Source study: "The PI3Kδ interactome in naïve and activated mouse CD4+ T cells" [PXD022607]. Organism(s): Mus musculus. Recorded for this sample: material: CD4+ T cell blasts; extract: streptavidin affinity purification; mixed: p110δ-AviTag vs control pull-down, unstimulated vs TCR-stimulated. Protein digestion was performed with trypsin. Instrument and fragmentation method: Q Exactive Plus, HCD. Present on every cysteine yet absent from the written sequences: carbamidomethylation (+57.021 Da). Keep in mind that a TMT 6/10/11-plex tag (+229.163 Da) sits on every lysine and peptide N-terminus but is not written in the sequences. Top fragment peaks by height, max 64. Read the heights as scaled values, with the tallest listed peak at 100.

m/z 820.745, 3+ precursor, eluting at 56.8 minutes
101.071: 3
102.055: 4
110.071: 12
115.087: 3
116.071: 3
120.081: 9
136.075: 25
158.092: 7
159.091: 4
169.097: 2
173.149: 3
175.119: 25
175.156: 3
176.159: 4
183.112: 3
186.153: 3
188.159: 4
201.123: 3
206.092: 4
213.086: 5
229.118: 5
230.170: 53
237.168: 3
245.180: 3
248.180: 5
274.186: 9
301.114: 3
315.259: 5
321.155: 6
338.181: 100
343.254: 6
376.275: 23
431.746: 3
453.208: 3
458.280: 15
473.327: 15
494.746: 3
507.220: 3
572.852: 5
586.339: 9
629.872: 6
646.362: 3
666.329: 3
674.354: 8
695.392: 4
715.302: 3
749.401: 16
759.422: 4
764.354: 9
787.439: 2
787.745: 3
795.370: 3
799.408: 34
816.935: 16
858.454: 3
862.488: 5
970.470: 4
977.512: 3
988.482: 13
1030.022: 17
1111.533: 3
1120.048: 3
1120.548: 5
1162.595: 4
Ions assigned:
ion	m/z
immonium Q	101.071
immonium E	102.055
immonium Y	136.075
y1-NH3	158.092
y1	175.119
internal VE-CO	201.123
internal VE	229.118
intact tag	230.170
a1	315.259
y2-NH3	321.155
y2	338.181
b1	343.254
y3	453.208
b2	458.280
b6++	572.852
b7++	629.872
a4	646.362
b4	674.354
b8++	695.392
b9++	759.422
y6-CH4SO	764.354
b5	787.439
parent-CH4SO+++	799.408
b10++	816.935
Likeliest peptide: LDSELKNMQDM(ox)VEDYR
Match probability: 99%
Runners-up: n/a
Elemental formula: C98[13C]8H172N24[15N]2O36S2
Protein: Keratin, type II cytoskeletal 1 (KRT1, P04264)
Location: 252-267
Species: Homo sapiens
Residues the ladder does not order: S3-E4, M11-E13